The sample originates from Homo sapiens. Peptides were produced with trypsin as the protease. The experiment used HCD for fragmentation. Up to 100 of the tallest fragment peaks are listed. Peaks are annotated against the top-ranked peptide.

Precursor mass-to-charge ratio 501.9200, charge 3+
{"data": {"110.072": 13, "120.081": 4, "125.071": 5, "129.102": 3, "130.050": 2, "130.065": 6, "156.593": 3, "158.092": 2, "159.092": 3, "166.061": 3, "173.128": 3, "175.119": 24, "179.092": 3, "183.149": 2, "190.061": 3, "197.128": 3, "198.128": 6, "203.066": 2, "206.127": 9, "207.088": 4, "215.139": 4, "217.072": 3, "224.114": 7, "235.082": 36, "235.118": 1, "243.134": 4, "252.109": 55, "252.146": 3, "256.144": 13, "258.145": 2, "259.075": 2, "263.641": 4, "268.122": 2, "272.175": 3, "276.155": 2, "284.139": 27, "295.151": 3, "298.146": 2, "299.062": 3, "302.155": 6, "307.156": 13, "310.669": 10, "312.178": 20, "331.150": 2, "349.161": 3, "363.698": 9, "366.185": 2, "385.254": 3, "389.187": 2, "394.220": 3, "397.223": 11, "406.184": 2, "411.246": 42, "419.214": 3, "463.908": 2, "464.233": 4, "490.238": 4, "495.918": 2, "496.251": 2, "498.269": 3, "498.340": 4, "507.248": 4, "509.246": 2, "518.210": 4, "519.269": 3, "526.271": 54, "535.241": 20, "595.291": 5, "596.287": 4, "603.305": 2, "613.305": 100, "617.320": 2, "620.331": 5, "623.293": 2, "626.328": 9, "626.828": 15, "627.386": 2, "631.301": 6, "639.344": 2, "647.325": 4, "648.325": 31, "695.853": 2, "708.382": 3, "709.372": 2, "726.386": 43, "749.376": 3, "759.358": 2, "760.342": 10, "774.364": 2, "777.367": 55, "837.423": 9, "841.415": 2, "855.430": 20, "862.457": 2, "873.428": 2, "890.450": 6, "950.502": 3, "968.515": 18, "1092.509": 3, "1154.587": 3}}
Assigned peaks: 175.119 (y1), 312.178 (y2), 156.593 (y2²⁺), 411.246 (y3), 206.127 (y3²⁺), 526.271 (y4), 263.641 (y4²⁺), 613.305 (y5), 307.156 (y5²⁺), 726.386 (y6), 363.698 (y6²⁺), 855.430 (y7), 968.515 (y8), 1154.587 (y9), 626.328 (y10²⁺), 252.109 (b2), 349.161 (b3), 535.241 (b4), 268.122 (b4²⁺), 648.325 (b5), 777.367 (b6), 389.187 (b6²⁺), 890.450 (b7), 1092.509 (b9), 596.287 (b10²⁺), 158.092 (y1-NH3), 295.151 (y2-NH3), 394.220 (y3-NH3), 509.246 (y4-NH3), 595.291 (y5-H2O), 708.382 (y6-H2O), 837.423 (y7-H2O), 419.214 (y7-H2O²⁺), 950.502 (y8-H2O), 617.320 (y10-H2O²⁺), 235.082 (b2-NH3), 331.150 (b3-H2O), 518.210 (b4-NH3), 631.301 (b5-NH3), 759.358 (b6-H2O), 760.342 (b6-NH3), 873.428 (b7-NH3), 224.114 (a2), 507.248 (a4), 620.331 (a5), 749.376 (a6), 862.457 (a7), 203.066 (internal SD), 215.139 (internal LE-CO), 235.118 (internal HP), 243.134 (internal LE), 256.144 (internal PW-CO), 284.139 (internal PW), 397.223 (internal PWL), 110.072 (imm. H), 159.092 (imm. W), 626.828 (y10²⁺+i)
Top hit: NHPWLELSDVHR isolated at M+1 [0.90]
Modifications: none
Chemical formula: C67H99N21O19
Calculated monoisotopic mass: 1501.7426 Da
Protein match: Polymerase delta-interacting protein 2 (POLDIP2, Q9Y2S7)
Neutral mass: 1502.738 Da (M+1 peak)